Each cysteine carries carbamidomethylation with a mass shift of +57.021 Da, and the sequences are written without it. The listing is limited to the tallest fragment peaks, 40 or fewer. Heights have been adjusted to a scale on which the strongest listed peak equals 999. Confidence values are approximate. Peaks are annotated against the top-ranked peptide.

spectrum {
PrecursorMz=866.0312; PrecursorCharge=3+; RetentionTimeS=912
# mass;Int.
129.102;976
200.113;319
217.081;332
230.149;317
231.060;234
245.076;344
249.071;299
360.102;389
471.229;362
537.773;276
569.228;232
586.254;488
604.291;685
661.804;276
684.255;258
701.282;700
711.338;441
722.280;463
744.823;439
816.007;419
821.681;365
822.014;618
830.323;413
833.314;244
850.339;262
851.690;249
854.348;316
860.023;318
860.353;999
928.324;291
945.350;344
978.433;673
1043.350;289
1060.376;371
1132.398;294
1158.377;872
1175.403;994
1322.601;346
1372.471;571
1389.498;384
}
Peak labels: 249.071: y2 +DD, 722.280: y6, 850.339: y7 +Q, 978.433: y8 +K, 604.291: y10++ +TK, 1322.601: y11 +D, 661.804: y11++, 711.338: y12++ +V, 200.113: b1 +(+43.01)-R, 471.229: b4 +AAE, 586.254: b5 +D, 701.282: b6 +D, 830.323: b7 +E, 945.350: b8 +D, 1060.376: b9 +D, 1175.403: b10 +D, 1389.498: b12 +VD, 231.060: y2-H2O, 360.102: y3-H2O, 833.314: y7-NH3, 569.228: b5-NH3, 684.255: b6-NH3, 928.324: b8-NH3, 1043.350: b9-NH3, 1158.377: b10-NH3, 1372.471: b12-NH3, 860.023: p-H2O+++, 860.353: p-NH3+++, 217.081: internal-DT, 230.149: internal-TK, 245.076: internal-ED
Interpretation: (+43.01)-RAAEDDEDDDVDTKKQKTDEDD (very high, 99%)
Molecular formula: C100H158N30O51; Theoretical neutral mass: 2595.0692 Da; Error: +1.0 ppm; Intensity explained: 77%; Protein: Prothymosin alpha (PTMA, P06454); Protein positions: 90-111; Neutral mass: 2595.072 Da

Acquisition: Sample species: Homo sapiens. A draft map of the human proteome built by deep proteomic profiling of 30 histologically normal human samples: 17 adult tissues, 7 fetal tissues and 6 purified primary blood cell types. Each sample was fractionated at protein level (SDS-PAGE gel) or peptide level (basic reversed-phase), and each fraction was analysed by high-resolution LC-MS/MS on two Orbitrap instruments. Sample conditions: clinical group: histologically normal; time: fetal; material: testis; extract: basic reversed-phase peptide fractionation; method: basic reversed-phase fractionation, LTQ Orbitrap Elite; fraction: 17. Fragmentation by HCD.